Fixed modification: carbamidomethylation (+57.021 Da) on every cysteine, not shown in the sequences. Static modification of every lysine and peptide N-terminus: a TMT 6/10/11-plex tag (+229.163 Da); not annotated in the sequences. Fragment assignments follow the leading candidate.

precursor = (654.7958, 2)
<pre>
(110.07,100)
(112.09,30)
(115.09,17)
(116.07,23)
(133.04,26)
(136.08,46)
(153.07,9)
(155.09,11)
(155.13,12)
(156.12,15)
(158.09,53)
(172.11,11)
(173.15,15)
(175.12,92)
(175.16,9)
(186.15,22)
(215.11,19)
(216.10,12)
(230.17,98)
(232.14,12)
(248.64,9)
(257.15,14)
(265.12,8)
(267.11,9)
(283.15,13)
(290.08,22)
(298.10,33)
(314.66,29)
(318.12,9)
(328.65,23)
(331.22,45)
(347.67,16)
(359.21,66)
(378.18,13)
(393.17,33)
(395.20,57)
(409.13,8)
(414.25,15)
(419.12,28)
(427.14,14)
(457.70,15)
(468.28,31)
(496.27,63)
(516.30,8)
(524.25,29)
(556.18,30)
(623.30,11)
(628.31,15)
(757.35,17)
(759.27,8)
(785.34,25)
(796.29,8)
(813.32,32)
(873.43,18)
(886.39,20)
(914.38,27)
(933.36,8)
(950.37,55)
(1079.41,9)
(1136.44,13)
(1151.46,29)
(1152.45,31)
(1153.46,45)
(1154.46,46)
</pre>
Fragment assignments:
mz,ion
110.07,imm H
112.09,imm R-17
133.04,imm C(cam)
136.08,imm Y
158.09,y1-17
175.12,y1
215.11,y2-17
230.17,cleaved tag
232.14,y2
290.08,int. CE
298.10,int. HC
331.22,a1
359.21,b1
378.18,y3-17
393.17,b4^2
395.20,y3
409.13,int. HCE-18
419.12,int. CEE
427.14,int. HCE
457.70,b5^2
468.28,a2
496.27,b2
524.25,y4
556.18,int. HCEE
628.31,a3
757.35,a4
785.34,b4
796.29,y6-17
813.32,y6
886.39,a5
914.38,b5
933.36,y7-17
950.37,y7
First choice: EHCEEYGR [high, 99%]
PTMs: only the fixed ones; Chemical formula: C51[13C]4H82N15[15N]O19S; Calculated mass: 1307.5767 Da; Error: +0.2 ppm; Matched intensity: 69%; Backbone bonds with an ion: 6 of 7; Protein match: RNA-splicing ligase RtcB homolog (RTCB, Q9Y3I0); Measured neutral mass: 1307.577 Da; Stretches of unproven order: C3-E4

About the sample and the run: This one is from Homo sapiens. Recorded for this sample: strain: KKU-055; material: biliary tract cancer cells; extract: whole proteome. The proteins had been digested by trypsin. Recorded on Q Exactive.